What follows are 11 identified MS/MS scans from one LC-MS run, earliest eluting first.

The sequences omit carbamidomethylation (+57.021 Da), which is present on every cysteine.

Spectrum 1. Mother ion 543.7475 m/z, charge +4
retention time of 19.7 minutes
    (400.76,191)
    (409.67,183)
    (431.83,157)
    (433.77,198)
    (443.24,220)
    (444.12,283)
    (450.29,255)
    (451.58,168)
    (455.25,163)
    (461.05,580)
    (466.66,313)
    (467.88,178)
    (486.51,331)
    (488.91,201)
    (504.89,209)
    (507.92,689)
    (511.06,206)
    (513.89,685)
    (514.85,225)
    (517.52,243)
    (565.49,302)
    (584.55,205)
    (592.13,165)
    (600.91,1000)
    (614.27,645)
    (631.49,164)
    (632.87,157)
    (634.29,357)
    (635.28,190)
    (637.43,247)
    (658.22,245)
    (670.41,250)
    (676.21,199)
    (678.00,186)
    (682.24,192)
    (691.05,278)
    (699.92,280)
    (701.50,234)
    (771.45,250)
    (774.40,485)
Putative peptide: RYQGEHKDDAPTCGICHK [secure, 99%]
Bonds covered: 9 of 17 | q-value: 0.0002 | Observed mass: 2170.961 Da
Annotation: y3 = 444.12, y5 = 614.27, y6 = 774.40, y11^2 = 637.43, y12^2 = 701.50, b5 = 634.29, b7^2 = 450.29, b8^2 = 507.92, b9^2 = 565.49, b10^2 = 600.91, b12^2 = 699.92, b5 M+1 = 635.28

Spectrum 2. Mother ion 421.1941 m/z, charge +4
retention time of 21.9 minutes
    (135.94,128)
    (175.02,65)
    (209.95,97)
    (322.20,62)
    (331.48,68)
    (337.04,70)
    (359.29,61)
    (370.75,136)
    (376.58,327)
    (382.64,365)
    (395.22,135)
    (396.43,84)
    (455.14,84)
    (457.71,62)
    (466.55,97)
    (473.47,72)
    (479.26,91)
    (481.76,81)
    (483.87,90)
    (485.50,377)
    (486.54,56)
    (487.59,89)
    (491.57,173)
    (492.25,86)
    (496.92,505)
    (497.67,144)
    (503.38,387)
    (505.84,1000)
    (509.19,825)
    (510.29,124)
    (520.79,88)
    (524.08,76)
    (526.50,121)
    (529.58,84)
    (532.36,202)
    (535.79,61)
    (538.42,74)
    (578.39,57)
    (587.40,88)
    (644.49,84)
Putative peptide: SSASHTHSNTYNFTK [secure, 99%]
Bonds covered: 7 of 14 | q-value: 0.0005 | From protein: Adenomatous polyposis coli protein (Apc, Q61315) | Observed mass: 1680.747 Da
Annotation: y3 = 395.22, y4 = 509.19, y8^2 = 487.59, y13^3 = 503.38, y14^3 = 532.36, b2 = 175.02, b9^2 = 455.14, b10^2 = 505.84, b11^2 = 587.40, b12^2 = 644.49, y4-17 = 492.25, b10-18^2 = 496.92, b11-18^2 = 578.39, imm. Y = 135.94, y4 M+1 = 510.29

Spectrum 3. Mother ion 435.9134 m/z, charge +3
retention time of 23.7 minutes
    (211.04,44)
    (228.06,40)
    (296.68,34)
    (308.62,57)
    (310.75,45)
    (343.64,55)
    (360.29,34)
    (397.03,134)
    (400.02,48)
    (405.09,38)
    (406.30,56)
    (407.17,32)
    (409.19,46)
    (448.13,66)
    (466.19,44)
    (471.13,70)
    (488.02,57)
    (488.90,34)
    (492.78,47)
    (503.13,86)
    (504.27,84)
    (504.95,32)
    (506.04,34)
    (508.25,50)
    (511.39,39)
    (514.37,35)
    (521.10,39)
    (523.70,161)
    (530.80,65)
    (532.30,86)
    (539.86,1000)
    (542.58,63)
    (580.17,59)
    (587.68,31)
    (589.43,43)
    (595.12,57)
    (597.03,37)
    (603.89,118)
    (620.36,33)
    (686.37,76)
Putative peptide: VQHRVPEEALK [secure, 99%]
Bonds covered: 5 of 10 | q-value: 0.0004 | Observed mass: 1304.718 Da
Annotation: y5 = 589.43, y6 = 686.37, y9^2 = 539.86, y10^2 = 603.89, b2 = 228.06, b5 = 620.36, b9^2 = 523.70, y10-18^3 = 397.03, b4-18 = 503.13

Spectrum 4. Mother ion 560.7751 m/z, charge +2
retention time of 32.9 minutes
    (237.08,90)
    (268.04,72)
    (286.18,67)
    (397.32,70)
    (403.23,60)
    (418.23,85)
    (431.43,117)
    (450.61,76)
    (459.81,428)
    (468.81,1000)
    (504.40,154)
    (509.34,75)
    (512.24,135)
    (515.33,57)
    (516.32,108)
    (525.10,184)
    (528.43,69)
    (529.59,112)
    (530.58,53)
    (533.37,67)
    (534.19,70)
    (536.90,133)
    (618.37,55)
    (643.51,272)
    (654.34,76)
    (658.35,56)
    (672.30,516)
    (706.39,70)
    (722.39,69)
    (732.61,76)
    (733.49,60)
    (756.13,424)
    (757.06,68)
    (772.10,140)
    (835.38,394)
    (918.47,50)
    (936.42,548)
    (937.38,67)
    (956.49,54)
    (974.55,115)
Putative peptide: ALTYCDLHK [secure, 99%]
Bonds covered: 7 of 8 | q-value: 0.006 | Observed mass: 1119.536 Da
Annotation: y3 = 397.32, y4 = 512.24, y5 = 672.30, y6 = 835.38, y6^2 = 418.23, y7 = 936.42, y7^2 = 468.81, y8^2 = 525.10, b3 = 286.18, b8 = 974.55, y5-18 = 654.34, y7-18 = 918.47, y7-18^2 = 459.81, y8-18^2 = 516.32, b3-18 = 268.04, b6-18 = 706.39, b8-18 = 956.49, y7 M+1 = 937.38

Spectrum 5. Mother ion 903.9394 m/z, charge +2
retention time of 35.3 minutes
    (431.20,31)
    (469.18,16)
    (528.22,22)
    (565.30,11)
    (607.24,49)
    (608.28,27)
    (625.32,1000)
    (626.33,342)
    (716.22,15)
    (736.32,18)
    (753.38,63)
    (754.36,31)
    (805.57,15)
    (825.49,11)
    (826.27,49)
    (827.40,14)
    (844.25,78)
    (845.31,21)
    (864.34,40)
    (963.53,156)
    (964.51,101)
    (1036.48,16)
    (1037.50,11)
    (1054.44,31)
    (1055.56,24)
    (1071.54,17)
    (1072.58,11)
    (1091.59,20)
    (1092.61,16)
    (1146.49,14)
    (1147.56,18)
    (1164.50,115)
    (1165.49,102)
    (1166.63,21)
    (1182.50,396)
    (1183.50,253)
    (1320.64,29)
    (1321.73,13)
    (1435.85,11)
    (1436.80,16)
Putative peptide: SAAAADGGDQPLQPPGAAGR [probable, 90%]
Bonds covered: 7 of 19 | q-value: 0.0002 | From protein: XK-related protein 6 (Xkr6, E9Q6C8) | Observed mass: 1805.864 Da
Annotation: y5 = 431.20, y6 = 528.22, y7 = 625.32, y8 = 753.38, y10 = 963.53, y14 = 1320.64, b9 = 716.22, b10 = 844.25, b12 = 1054.44, b13 = 1182.50, y7-18 = 607.24, b6-18 = 469.18, b10-18 = 826.27, b12-18 = 1036.48, b13-18 = 1164.50, y7 M+1 = 626.33, y8 M+1 = 754.36, b10 M+1 = 845.31, y10 M+1 = 964.51, b12 M+1 = 1055.56, b13 M+1 = 1183.50, y14 M+1 = 1321.73

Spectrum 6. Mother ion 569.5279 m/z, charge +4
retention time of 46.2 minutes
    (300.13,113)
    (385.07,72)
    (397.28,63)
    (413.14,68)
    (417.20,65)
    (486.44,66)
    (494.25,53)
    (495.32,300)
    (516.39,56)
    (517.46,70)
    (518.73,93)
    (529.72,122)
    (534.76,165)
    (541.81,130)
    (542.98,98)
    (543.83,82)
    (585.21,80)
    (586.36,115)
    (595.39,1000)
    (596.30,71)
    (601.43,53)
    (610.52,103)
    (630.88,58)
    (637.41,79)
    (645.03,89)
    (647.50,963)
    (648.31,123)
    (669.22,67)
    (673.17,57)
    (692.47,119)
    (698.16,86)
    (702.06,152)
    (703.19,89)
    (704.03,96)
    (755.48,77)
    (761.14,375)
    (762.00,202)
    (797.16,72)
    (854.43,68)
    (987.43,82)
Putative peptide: SLKLTVDDDVAEGTM[Oxidation]VGDHTR [probable, 90%]
Bonds covered: 7 of 20 | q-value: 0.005 | Observed mass: 2274.082 Da
Annotation: y3 = 413.14, y5 = 585.21, y9^2 = 495.32, y11^2 = 595.39, y11^3 = 397.28, y12^2 = 645.03, y13^2 = 702.06, y19^3 = 692.47, b9 = 987.43, b9^2 = 494.25, y11-18^2 = 586.36, b8-18 = 854.43, b10-18^2 = 534.76

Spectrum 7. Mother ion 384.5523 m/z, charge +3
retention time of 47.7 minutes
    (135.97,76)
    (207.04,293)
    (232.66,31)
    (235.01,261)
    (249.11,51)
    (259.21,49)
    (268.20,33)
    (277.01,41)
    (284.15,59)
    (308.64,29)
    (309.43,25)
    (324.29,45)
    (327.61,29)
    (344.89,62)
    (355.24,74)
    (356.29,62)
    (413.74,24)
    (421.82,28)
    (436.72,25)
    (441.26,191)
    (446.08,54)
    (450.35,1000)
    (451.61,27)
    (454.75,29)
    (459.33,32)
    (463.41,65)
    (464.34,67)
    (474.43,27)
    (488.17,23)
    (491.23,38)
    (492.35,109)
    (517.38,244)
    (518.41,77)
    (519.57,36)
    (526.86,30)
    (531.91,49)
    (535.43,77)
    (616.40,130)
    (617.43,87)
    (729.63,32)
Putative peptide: AYGLLVATTSR [probable, 90%]
Bonds covered: 3 of 10 | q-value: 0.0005 | Observed mass: 1150.635 Da
Annotation: y4 = 464.34, y4^2 = 232.66, y5 = 535.43, y5^2 = 268.20, y9^2 = 459.33, b2 = 235.01, b7^2 = 344.89, y5-18 = 517.38, y6-18 = 616.40, y9-18^2 = 450.35, a2 = 207.04

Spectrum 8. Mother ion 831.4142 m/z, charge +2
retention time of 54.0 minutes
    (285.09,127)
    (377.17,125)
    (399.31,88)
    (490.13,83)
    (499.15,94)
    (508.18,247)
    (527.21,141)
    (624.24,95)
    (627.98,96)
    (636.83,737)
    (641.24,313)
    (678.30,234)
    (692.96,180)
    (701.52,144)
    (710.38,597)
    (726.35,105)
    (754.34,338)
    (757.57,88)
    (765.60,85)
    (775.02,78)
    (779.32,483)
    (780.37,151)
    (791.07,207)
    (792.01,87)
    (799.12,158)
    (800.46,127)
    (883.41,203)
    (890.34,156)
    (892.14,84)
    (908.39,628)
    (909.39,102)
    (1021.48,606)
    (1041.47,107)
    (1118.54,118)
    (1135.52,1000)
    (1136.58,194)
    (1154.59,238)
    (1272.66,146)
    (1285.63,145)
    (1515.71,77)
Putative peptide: LEFHNIETGIMTEK [secure, 99%]
Bonds covered: 12 of 13 | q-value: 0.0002 | Observed mass: 1660.814 Da
Annotation: y3 = 377.17, y4 = 508.18, y6 = 678.30, y7 = 779.32, y8 = 908.39, y9 = 1021.48, y10 = 1135.52, y11 = 1272.66, y11^2 = 636.83, y12^2 = 710.38, y13^2 = 775.02, b4 = 527.21, b5 = 641.24, b6 = 754.34, b7 = 883.41, b9 = 1041.47, b10 = 1154.59, b11 = 1285.63, b13 = 1515.71, y4-18 = 490.13, y8-18 = 890.34, y10-17 = 1118.54, y11-18^2 = 627.98, y12-18^2 = 701.52, b5-17 = 624.24, a4 = 499.15, a6 = 726.35, y7 M+1 = 780.37, y8 M+1 = 909.39

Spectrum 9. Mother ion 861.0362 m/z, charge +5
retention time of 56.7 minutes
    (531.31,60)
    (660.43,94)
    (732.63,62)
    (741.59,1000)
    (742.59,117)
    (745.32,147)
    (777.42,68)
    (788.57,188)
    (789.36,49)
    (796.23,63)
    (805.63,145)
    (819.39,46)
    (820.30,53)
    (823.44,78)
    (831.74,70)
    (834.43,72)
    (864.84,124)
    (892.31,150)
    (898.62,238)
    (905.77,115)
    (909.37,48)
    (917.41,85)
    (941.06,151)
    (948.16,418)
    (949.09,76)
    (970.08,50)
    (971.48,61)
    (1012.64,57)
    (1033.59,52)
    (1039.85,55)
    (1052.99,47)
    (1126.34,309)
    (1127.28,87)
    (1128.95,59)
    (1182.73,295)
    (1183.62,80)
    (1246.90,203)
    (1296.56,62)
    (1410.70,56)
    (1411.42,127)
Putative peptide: DTELGEKPLPADASEQGRPSTAIQVTQPPASVLEQEQVER [probable, 90%]
Bonds covered: 12 of 39 | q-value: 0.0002 | From protein: Microtubule-associated protein 1A (Map1a, Q9QYR6) | Observed mass: 4300.145 Da
Annotation: y4 = 531.31, y5 = 660.43, y6 = 788.57, y7 = 917.41, y13^2 = 741.59, y14^2 = 805.63, y16^2 = 905.77, b15^2 = 777.42, b18^2 = 948.16, b22^2 = 1126.34, b23^2 = 1182.73, b24^2 = 1246.90, b25^2 = 1296.56, b25^3 = 864.84, b27^2 = 1410.70, b27^3 = 941.06, b22-18^3 or a7 = 745.32

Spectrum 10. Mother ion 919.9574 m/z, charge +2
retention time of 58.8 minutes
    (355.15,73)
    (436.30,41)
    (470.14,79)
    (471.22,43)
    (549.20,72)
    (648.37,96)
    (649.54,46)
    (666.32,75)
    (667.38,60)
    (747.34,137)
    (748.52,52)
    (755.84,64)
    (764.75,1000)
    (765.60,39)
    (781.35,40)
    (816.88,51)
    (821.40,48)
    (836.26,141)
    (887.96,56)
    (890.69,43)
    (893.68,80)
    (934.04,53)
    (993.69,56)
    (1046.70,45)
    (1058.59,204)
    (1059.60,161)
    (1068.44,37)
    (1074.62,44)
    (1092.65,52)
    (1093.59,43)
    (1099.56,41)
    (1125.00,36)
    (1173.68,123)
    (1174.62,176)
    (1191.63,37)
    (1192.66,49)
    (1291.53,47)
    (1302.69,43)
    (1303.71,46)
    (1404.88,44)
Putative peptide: [Gln->pyro-Glu]-QSLPQEDPDVVVIDSSK [secure, 99%]
Bonds covered: 8 of 16 | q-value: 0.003 | Observed mass: 1837.900 Da
Annotation: y4 = 436.30, y5 = 549.20, y7 = 747.34, y10 = 1058.59, y11 = 1173.68, y12 = 1302.69, y14^2 = 764.75, b6 = 666.32, b7 = 781.35, b10 = 1092.65, b11 = 1191.63, b10-18 = 1074.62, b11-17 = 1174.62, y6 or b6-18 = 648.37, y7 M+1 = 748.52, y10 M+1 = 1059.60, b10 M+1 = 1093.59

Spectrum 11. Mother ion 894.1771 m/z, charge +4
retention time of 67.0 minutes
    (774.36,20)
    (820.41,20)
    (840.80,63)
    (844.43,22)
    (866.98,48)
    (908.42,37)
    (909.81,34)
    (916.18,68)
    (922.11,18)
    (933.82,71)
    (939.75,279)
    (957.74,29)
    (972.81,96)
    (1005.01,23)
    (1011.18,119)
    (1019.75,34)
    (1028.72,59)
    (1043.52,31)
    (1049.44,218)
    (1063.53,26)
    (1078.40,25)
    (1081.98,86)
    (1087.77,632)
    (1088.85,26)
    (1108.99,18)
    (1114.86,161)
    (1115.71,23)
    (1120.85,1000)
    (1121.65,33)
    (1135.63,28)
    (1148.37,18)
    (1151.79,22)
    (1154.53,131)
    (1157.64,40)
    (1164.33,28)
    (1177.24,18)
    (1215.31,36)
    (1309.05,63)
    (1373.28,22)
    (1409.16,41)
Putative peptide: LTVDDDVAEGTMVGDHTRLEFHNIETGIMTEK [secure, 99%]
Bonds covered: 13 of 31 | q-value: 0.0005 | Observed mass: 3572.679 Da
Annotation: y8 = 908.42, y10 = 1135.63, y17^2 = 1028.72, y20^2 = 1164.33, y24^2 = 1373.28, y25^3 = 939.75, y26^3 = 972.81, y27^3 = 1011.18, y28^3 = 1049.44, y29^3 = 1087.77, y30^3 = 1120.85, y31^3 = 1154.53, b21^2 = 1151.79, y29-17^3 or y29-18^3 = 1081.98, y19^2 or y30-18^3 = 1114.86

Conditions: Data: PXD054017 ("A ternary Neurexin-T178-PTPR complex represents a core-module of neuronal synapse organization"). The study covers Mus musculus and Rattus norvegicus. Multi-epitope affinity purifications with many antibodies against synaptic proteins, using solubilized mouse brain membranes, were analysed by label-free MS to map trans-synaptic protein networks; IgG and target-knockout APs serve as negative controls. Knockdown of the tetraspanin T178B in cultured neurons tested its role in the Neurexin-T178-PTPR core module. Recorded for this sample: material: brain membrane fraction; treatment: affinity purification with anti-NRX3; method: Orbitrap Elite, CID top10. The digest was prepared with trypsin. Fragment masses are of low resolution, good to about 0.5 m/z.